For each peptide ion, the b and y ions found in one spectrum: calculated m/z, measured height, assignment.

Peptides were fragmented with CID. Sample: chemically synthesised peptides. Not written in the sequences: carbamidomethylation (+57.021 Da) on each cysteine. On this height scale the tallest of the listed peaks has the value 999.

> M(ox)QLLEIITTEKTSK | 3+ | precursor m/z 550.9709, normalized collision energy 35
168.100 1 y3++
232.147 6 y4++
234.145 17 y2+
276.101 110 b2+
335.193 32 y3+
347.193 27 y6++
389.185 121 b3+
397.716 149 y7++
454.258 111 y8++
463.287 56 y4+
502.269 85 b4+
510.800 190 y9++
575.322 105 y10++
592.330 46 y5+
631.864 535 y11++
688.406 999 y12++
693.378 101 y6+
709.384 12 b12++
744.396 290 b6+
752.435 143 y13++
794.425 195 y7+
857.480 30 b7+
907.509 29 y8+
958.528 2 b8+
1020.594 10 y9+
1059.575 1 b9+
1149.636 4 y10+
1188.618 2 b10+
1262.720 1 y11+

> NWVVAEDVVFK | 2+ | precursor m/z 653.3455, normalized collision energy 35
294.181 89 y2+
301.130 421 b2+
304.176 29 y5++
393.250 69 y3+
400.198 579 b3+
404.216 82 y7++
453.750 68 y8++
492.318 402 y4+
499.266 208 b4+
503.284 66 y9++
570.303 135 b5+
596.324 226 y10++
607.345 203 y5+
699.346 67 b6+
736.388 182 y6+
807.425 445 y7+
814.373 229 b7+
906.493 999 y8+
913.441 58 b8+
1005.562 852 y9+
1012.510 100 b9+
1159.578 208 b10+
1191.641 15 y10+

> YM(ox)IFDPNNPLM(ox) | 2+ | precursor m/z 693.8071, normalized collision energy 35
279.137 102 y2+
311.106 214 b2+
376.190 553 y3+
424.190 324 b3+
490.233 220 y4+
571.258 693 b4+
604.276 43 y5+
686.285 622 b5+
701.329 578 y6+
783.338 11 b6+
816.356 999 y7+
897.381 161 b7+
963.424 177 y8+
1011.424 469 b8+
1076.508 16 y9+
1108.477 20 b9+
1221.561 263 b10+
1223.543 4 y10+

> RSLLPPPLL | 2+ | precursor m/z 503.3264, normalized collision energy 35
244.140 2 b2+
245.186 2 y2+
284.184 46 b5++
332.711 142 b6++
342.239 24 y3+
357.224 8 b3+
381.237 430 b7++
437.779 600 b8++
439.292 92 y4+
470.309 999 b4+
536.344 926 y5+
567.361 97 b5+
649.428 7 y6+
664.414 24 b6+
761.467 3 b7+
762.512 3 y7+
849.544 1 y8+
874.551 129 b8+